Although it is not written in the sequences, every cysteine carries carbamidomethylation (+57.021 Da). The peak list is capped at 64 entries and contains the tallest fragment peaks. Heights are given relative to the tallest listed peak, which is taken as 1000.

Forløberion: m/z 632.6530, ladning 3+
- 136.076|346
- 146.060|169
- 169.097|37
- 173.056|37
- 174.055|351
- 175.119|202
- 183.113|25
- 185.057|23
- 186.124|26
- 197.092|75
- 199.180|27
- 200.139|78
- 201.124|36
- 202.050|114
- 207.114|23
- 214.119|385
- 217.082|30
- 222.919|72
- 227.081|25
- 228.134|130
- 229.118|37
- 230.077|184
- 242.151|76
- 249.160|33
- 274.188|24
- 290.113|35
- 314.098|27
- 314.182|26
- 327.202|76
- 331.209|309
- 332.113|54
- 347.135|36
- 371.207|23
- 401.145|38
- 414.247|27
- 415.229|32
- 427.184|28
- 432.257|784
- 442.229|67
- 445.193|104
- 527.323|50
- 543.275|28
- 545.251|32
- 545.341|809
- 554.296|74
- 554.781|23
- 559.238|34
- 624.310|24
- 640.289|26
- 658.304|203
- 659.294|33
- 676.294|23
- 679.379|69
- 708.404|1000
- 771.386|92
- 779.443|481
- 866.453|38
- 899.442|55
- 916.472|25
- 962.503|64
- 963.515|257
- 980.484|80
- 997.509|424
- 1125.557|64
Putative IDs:
1) VNLDTDLQW(+31.99)AYLTGVR 90%
Modifications: dioxidation on W9
Mass error: -2.8 ppm
Backbone bonds with an ion: 14 of 15
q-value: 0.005
Source protein: Fructose-bisphosphate aldolase (BJF96_g46, A0A2J8D910)
Protein positions: 289-304
Observed mass: 1894.937 Da
Residues whose order the peaks leave open: V1-N2
Fragment assignments:
- 136.076|346 [immonium Y]
- 146.060|169 [none]
- 169.097|37 [none]
- 173.056|37 [none]
- 174.055|351 [none]
- 175.119|202 [y1]
- 183.113|25 [none]
- 185.057|23 [none]
- 186.124|26 [a2]
- 197.092|75 [b2-NH3]
- 199.180|27 [none]
- 200.139|78 [int. NL-CO]
- 201.124|36 [int. LD-CO]
- 202.050|114 [none]
- 207.114|23 [none]
- 214.119|385 [b2]
- 217.082|30 [int. DT]
- 222.919|72 [none]
- 227.081|25 [none]
- 228.134|130 [int. NL]
- 229.118|37 [int. LD]
- 230.077|184 [none]
- 242.151|76 [int. LQ]
- 249.160|33 [none]
- 274.188|24 [y2]
- 290.113|35 [int. W(+31.99)A]
- 314.098|27 [none]
- 314.182|26 [y3-NH3]
- 327.202|76 [b3]
- 331.209|309 [y3]
- 332.113|54 [none]
- 347.135|36 [int. QW(+31.99)]
- 371.207|23 [none]
- 401.145|38 [none]
- 414.247|27 [y4-H2O]
- 415.229|32 [y4-NH3]
- 427.184|28 [none]
- 432.257|784 [y4]
- 442.229|67 [b4]
- 445.193|104 [int. LDTD]
- 527.323|50 [none]
- 543.275|28 [b5]
- 545.251|32 [none]
- 545.341|809 [y5]
- 554.296|74 [none]
- 554.781|23 [y9-NH3^2]
- 559.238|34 [none]
- 624.310|24 [none]
- 640.289|26 [b6-H2O]
- 658.304|203 [b6]
- 659.294|33 [none]
- 676.294|23 [none]
- 679.379|69 [none]
- 708.404|1000 [y6]
- 771.386|92 [b7]
- 779.443|481 [y7]
- 866.453|38 [none]
- 899.442|55 [b8]
- 916.472|25 [none]
- 962.503|64 [none]
- 963.515|257 [none]
- 980.484|80 [y8-NH3]
- 997.509|424 [y8]
- 1125.557|64 [y9]

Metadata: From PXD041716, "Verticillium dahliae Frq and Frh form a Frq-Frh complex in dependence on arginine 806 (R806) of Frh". The sample under study is from Verticillium dahliae JR2. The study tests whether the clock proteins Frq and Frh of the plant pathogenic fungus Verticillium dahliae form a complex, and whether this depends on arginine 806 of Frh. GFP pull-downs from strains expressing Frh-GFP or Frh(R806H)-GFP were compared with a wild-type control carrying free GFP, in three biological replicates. The sample: strain: JR2; material: mycelium; medium: simulated xylem medium; time: 2 days; extract: GFP pull-down eluate. Protease used: trypsin. Mass spectrometer used: Q Exactive HF. The software merged each recognised isotope cluster into one peak at charge 1.